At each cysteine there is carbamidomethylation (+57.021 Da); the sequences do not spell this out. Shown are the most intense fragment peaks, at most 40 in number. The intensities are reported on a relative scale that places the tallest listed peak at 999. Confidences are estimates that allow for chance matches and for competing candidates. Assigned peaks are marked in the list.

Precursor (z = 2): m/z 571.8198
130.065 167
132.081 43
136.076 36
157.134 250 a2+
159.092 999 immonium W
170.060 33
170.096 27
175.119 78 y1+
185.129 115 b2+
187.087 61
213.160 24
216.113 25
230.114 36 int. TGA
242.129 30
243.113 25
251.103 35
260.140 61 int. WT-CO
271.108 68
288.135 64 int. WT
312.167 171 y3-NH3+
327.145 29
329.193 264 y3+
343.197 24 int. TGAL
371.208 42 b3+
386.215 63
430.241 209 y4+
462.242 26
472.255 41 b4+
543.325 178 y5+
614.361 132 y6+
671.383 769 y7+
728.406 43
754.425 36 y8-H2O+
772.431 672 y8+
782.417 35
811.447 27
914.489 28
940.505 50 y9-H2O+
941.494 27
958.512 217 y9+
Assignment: ALWTGALTPGR [near certain]
Mods: none; Molecular formula: C52H83N15O14; Precursor mass error: +0.6 ppm; Intensity explained: 84%; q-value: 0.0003; Residues the ladder does not order: A1-L2, P9-G10

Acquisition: Cleaved with trypsin. The instrument in this experiment was Q Exactive.